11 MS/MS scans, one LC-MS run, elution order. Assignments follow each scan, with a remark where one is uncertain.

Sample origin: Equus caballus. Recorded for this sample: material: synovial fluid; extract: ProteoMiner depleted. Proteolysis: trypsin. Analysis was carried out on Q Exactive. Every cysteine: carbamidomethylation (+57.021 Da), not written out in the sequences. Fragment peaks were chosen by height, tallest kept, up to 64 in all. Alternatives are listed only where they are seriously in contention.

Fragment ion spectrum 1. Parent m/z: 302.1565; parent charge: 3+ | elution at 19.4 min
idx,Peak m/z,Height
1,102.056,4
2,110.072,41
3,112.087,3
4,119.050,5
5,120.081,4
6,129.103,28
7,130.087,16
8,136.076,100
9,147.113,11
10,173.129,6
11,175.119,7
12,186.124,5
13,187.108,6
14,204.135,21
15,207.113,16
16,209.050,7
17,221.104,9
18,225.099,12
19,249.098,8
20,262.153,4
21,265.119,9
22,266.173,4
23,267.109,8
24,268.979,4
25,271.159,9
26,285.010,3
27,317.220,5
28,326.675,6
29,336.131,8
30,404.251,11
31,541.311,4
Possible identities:
1. AYEHSLGK (99%)
Chemical formula: C40H61N11O13
Explained peaks: y1 147.113, y2 204.135, y3 317.220, y4 404.251, y5 541.311, y5^2 271.159, y1-H2O 129.103, y1-NH3 130.087, y2-H2O 186.124, y2-NH3 187.108, y5-H2O^2 262.153, y6-H2O^2 326.675, a2 207.113, internal HS 225.099, internal EH-H2O 249.098, internal EH 267.109, immonium E 102.056, immonium H 110.072, immonium Y 136.076

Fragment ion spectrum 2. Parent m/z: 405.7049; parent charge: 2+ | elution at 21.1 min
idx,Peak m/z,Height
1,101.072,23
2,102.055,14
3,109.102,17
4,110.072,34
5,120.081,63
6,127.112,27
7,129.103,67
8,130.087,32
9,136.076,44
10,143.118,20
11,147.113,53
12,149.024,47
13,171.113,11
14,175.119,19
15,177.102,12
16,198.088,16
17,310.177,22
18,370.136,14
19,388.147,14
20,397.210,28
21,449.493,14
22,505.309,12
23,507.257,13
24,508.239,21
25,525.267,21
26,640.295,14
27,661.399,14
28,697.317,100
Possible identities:
1. LGDQSYK (99%)
Chemical formula: C35H55N9O13
From protein: Cathepsin D (CTSD, A0A9L0TJA6)
Explained peaks: y1 147.113, y2 310.177, y3 397.210, y4 525.267, y5 640.295, y6 697.317, b2 171.113, y1-H2O 129.103, y1-NH3 130.087, y4-H2O 507.257, y4-NH3 508.239, a2 143.118, internal GDQS 388.147, immonium Q 101.072, immonium Y 136.076

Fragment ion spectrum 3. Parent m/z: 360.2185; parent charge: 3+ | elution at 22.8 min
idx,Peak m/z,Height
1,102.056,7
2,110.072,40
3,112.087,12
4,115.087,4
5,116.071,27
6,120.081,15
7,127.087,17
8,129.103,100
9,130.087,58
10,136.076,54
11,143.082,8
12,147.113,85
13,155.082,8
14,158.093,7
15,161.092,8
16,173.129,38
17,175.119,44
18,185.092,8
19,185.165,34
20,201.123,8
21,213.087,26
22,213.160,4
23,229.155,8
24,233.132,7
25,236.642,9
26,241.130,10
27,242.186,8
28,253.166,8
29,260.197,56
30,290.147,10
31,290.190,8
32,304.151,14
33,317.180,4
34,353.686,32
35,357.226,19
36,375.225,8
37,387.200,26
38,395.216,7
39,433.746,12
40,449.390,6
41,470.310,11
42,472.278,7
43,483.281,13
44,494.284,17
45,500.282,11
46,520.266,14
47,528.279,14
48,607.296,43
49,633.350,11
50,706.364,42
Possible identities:
1. IVTRHPDLK (99%)
Chemical formula: C48H83N15O13
From protein: Calpain small subunit 1 (CAPNS1, A0A3Q2KXP3)
Explained peaks: y1 147.113, y2 260.197, y3 375.225, y4 472.278, y4^2 236.642, y7^2 433.746, y8^2 483.281, b2 213.160, b4 470.310, y1-H2O 129.103, y1-NH3 130.087, y2-H2O 242.186, a2 185.165, internal VTR 357.226, internal TRH 395.216, internal VTRH 494.284, immonium H 110.072, immonium R-NH3 112.087

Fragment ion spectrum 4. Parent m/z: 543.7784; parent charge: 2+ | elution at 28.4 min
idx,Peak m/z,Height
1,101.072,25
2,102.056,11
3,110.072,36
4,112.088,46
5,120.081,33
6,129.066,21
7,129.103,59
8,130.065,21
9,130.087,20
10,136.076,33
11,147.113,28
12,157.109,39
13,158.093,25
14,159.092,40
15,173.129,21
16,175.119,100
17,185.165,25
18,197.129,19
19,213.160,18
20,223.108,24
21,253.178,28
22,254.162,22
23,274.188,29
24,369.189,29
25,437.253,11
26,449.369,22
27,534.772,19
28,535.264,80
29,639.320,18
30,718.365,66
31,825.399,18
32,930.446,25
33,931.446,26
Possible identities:
1. RPDGGVGWSR (99%)
Chemical formula: C46H71N17O14
From protein: Endosialin (CD248, A0A3Q2HA78)
Explained peaks: y1 175.119, y7 718.365, y9 930.446, b2 254.162, b3 369.189, b7 639.320, b8 825.399, y1-H2O 157.109, y1-NH3 158.093, precursor-H2O^2 534.772, precursor-NH3^2 535.264, immonium R-NH3 112.088, immonium W 159.092, y9 13C 931.446

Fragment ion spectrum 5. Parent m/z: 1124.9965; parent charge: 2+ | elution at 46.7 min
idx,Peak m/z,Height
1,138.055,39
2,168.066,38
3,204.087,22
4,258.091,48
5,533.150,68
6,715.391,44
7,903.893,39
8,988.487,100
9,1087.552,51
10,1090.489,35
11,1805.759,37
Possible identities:
1. VGTGEPCCDWVGSEGAGHFVK (60%)
Explained peaks: y7 715.391, y10 988.487, y11 1087.552, y16 1805.759, internal PC 258.091, internal PCCD 533.150

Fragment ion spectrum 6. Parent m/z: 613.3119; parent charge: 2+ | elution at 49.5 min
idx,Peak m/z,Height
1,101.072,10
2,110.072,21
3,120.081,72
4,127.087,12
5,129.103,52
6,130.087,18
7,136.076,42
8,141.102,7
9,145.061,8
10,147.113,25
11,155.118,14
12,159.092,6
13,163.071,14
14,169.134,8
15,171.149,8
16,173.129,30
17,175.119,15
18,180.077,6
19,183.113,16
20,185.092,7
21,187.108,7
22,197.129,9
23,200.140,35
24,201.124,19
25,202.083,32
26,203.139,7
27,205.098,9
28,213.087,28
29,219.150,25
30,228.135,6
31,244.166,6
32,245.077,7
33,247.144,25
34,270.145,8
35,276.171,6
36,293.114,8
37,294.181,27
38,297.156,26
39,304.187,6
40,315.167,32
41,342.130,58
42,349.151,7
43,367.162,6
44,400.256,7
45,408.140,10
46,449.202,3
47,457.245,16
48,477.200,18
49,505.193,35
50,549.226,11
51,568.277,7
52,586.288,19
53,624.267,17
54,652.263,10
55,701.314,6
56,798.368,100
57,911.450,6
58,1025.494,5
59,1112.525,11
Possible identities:
1. ISNIPDEYFK (99%)
Chemical formula: C57H84N12O18
Explained peaks: y1 147.113, y2 294.181, y3 457.245, y4 586.288, y5 701.314, y6 798.368, y7 911.450, y8 1025.494, y9 1112.525, b2 201.124, b3 315.167, y1-H2O 129.103, y1-NH3 130.087, y2-H2O 276.171, y4-H2O 568.277, b2-H2O 183.113, b3-H2O 297.156, a2 173.129, internal PD-CO 185.092, internal NI-CO 200.140, internal SN 202.083, internal PD 213.087, internal NI 228.135, internal DE 245.077, internal EY 293.114, internal PDE 342.130, internal DEY 408.140, internal PDEY 505.193, internal PDEYF 652.263, immonium F 120.081, immonium Y 136.076

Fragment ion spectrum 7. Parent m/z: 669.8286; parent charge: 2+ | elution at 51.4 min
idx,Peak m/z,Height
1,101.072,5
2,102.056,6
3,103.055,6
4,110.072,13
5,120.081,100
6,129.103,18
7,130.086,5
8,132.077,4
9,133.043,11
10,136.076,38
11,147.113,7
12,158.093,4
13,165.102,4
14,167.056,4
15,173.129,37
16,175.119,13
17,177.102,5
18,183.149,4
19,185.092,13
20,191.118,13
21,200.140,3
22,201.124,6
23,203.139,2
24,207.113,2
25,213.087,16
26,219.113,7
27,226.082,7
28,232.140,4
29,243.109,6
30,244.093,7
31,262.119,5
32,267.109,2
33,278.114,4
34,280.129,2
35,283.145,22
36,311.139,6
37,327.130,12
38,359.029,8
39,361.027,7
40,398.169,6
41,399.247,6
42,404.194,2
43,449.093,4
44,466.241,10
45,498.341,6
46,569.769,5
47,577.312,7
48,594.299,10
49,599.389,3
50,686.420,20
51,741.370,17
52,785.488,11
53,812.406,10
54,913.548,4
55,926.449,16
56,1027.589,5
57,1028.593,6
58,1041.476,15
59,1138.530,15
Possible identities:
1. SIPDNAFQSFGR (99%)
Chemical formula: C59H87N17O19
From protein: Chondroadherin (CHAD, A0A9L0TS53)
Explained peaks: y1 175.119, y2 232.140, y4 466.241, y5 594.299, y6 741.370, y7 812.406, y8 926.449, y9 1041.476, y10 1138.530, y10^2 569.769, b2 201.124, y1-NH3 158.093, a2 173.129, internal PD-CO 185.092, internal AF-CO 191.118, internal PD 213.087, internal AF 219.113, internal PDN 327.130, internal PDNA 398.169, immonium Q 101.072, immonium F 120.081
Likely interfering peptide: FYNQVSTPLLR (2+), giving b2 311.139, y4 498.341, y5 599.389, y6 686.420, y7 785.488, y8 913.548, y9 1027.589

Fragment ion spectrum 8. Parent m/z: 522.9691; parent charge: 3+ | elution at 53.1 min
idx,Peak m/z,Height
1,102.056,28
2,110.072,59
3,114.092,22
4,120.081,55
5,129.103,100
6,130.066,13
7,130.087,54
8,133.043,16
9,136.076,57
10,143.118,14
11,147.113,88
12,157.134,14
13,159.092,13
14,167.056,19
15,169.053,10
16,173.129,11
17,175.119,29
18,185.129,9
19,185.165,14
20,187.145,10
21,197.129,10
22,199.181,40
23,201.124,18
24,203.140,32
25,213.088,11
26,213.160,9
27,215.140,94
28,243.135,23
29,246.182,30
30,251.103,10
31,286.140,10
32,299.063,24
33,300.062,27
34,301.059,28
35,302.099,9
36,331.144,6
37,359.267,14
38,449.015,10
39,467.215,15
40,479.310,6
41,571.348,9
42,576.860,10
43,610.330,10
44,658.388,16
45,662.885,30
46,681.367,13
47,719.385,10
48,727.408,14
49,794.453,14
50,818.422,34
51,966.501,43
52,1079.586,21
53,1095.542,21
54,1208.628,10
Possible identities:
1. LEGDIAQRLPDLVK (99%)
Chemical formula: C69H119N19O22
From protein: Deoxyribonuclease-2-alpha (DNASE2, F7BNI3)
Explained peaks: y1 147.113, y2 246.182, y3 359.267, y5 571.348, y10^2 576.860, y12^2 662.885, y13^2 727.408, b2 243.135, b11 1208.628, y1-H2O 129.103, y1-NH3 130.087, a2 215.140, internal GDI 286.140, internal EGD 302.099, immonium E 102.056

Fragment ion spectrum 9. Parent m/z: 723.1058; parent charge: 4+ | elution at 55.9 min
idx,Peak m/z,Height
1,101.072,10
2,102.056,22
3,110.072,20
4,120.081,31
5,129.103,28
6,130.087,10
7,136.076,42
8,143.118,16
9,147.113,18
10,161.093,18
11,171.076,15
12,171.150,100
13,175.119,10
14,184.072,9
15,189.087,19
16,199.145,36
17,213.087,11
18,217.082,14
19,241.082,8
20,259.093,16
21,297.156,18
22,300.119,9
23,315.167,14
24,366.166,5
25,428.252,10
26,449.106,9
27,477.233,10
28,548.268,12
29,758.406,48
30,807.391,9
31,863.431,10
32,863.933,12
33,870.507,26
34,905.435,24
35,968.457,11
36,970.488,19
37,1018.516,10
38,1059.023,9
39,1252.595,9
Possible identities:
1. VVTSEEEYNLLSDRHFPDPIASNEK (90%)
Chemical formula: C126H193N33O45
From protein: Niban apoptosis regulator 1 (NIBAN1, A0A9L0THA7)
Explained peaks: y1 147.113, y4 477.233, y5 548.268, y7 758.406, y9 970.488, y15^2 863.431, b2 199.145, y1-H2O 129.103, y1-NH3 130.087, a2 171.150, internal TS-CO 161.093, internal TS-H2O 171.076, internal TS 189.087, internal PD 213.087, internal SE 217.082, internal EE-H2O 241.082, internal EE 259.093, internal NLLS 428.252, immonium E 102.056, immonium H 110.072, immonium F 120.081, immonium Y 136.076, y15^2 13C 863.933

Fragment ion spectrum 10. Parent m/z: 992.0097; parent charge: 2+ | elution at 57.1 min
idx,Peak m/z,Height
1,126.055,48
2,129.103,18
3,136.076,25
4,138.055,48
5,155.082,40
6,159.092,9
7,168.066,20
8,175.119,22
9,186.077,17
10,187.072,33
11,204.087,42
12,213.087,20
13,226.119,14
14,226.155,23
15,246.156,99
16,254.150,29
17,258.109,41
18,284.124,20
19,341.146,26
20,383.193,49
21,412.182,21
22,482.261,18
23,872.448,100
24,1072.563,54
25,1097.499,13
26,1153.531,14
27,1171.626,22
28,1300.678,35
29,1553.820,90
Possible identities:
1. GEATAPGVEVSLPSVEVDAR (90%)
Chemical formula: C84H139N23O32
Explained peaks: y1 175.119, y2 246.156, y8 872.448, y10 1072.563, y11 1171.626, y12 1300.678, y15 1553.820, b2 187.072, b3 258.109, b4-H2O 341.146, b5-H2O 412.182, internal PG 155.082, internal APG 226.119, internal PGV 254.150, internal PGVE 383.193, internal PGVEV 482.261

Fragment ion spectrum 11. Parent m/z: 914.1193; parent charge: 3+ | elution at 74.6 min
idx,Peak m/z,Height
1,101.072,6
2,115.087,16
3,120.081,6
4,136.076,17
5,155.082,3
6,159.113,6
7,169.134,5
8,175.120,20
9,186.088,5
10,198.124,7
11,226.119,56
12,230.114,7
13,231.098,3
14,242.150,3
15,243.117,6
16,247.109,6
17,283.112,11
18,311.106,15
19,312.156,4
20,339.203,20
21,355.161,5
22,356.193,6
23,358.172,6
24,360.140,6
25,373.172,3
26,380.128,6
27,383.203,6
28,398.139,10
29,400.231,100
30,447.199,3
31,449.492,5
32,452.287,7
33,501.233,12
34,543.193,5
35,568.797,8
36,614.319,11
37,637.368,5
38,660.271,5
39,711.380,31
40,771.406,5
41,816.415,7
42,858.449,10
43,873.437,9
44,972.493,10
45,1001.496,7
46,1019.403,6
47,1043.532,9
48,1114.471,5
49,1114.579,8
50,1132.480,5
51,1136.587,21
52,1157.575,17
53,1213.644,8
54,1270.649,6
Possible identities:
1. M(+15.99)YSYVTEELPQLINANFPVDPQR (99%)
Chemical formula: C123H186N30O39S
From protein: S-formylglutathione hydrolase (ESD, F6XS05)
Explained peaks: y1 175.120, y3 400.231, y6 711.380, y6^2 356.193, y7 858.449, y8 972.493, y9 1043.532, y10 1157.575, y11 1270.649, b2 311.106, b3 398.139, b5 660.271, b8 1019.403, b9 1132.480, y3-NH3 383.203, b2-CH4SO 247.109, b3-H2O 380.128, b4-H2O 543.193, b9-H2O 1114.471, a2 283.112, internal NA 186.088, internal PQ-CO 198.124, internal PQ 226.119, internal TE 231.098, internal QL 242.150, internal PVD 312.156, internal LPQ 339.203, internal TEE 360.140, internal NANF 447.199, internal LPQL 452.287, internal PQLINA 637.368, immonium Q 101.072, immonium F 120.081, immonium Y 136.076